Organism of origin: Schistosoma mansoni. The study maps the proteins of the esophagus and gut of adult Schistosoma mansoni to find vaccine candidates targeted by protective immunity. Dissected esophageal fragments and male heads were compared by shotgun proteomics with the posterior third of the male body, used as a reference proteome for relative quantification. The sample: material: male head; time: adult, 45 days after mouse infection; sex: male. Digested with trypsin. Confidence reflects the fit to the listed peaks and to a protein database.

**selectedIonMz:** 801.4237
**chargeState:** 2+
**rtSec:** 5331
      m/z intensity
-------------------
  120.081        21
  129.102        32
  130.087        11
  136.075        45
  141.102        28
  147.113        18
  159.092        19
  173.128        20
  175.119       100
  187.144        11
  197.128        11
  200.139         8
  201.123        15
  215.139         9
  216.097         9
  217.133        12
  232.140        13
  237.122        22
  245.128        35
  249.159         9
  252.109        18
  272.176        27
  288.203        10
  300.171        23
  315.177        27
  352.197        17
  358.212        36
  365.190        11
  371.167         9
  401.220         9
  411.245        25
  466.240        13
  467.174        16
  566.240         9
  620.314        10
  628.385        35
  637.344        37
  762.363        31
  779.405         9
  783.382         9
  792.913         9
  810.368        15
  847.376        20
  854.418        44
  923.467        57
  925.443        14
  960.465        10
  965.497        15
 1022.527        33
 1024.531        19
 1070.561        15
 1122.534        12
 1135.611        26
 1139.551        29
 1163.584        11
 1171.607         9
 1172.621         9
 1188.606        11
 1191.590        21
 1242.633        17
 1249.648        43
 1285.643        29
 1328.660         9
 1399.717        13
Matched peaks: 175.119 is y1; 411.245 is y3; 637.344 is y5; 300.171 is b2; 965.497 is b7; 1191.590 is b9; 1328.660 is b10; 620.314 is y5-NH3; 1070.561 is y8-NH3; 1171.607 is y9-NH3; 1285.643 is y10-NH3; 272.176 is a2; 792.913 is precursor-NH3++; 120.081 is imm(F); 159.092 is imm(W)
Possible peptides:
* LWNTFFRPEHVR	99%
Modifications: none
Formula: C76H108N22O17
Calculated monoisotopic mass: 1600.8263 Da
Error: +4.1 ppm
Matched intensity: 28%
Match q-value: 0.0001
From protein: Aldo-keto reductase, putative (G4LXS0)
Species: Schistosoma mansoni